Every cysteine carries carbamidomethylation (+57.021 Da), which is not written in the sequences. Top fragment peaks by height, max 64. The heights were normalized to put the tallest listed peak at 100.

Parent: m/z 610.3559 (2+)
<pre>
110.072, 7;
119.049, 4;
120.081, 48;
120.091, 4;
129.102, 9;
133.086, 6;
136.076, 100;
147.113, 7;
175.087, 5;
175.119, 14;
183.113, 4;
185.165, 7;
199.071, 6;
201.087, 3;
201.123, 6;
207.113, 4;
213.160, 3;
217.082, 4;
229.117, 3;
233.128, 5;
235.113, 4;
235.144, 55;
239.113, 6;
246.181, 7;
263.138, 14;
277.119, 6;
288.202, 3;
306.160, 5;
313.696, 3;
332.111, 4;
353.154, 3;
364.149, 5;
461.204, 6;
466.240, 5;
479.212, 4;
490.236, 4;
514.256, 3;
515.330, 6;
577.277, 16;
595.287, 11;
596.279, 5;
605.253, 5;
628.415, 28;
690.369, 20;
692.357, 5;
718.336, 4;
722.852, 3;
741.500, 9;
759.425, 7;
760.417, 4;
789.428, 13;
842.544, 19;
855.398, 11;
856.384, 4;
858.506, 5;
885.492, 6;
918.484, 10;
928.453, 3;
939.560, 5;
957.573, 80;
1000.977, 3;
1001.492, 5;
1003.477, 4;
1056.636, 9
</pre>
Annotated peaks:
mz,ion
175.119,y1
288.202,y2
515.330,y4
628.415,y5
741.500,y6
842.544,y7
957.573,y8
1056.636,y9
263.138,b2
479.212,b4
939.560,y8-H2O
461.204,b4-H2O
235.144,a2
199.071,internal DT-H2O
217.082,internal DT
136.076,imm. Y
Candidates:
1. YVDTILNLIR 99%
Modifications: none | Theoretical neutral mass: 1218.6972 Da | Error: +0.0 ppm | Matched intensity: 53% | Bonds covered: 8 of 9 | Precursor neutral mass: 1218.697 Da | Specificity: one end was not made by the enzyme

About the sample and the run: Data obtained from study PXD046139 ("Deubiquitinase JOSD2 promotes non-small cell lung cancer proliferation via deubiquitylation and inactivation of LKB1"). The sample was obtained from Homo sapiens. Proteins were proteolysed with trypsin. The fragmentation method was HCD, and the measurements were made on Q Exactive Plus.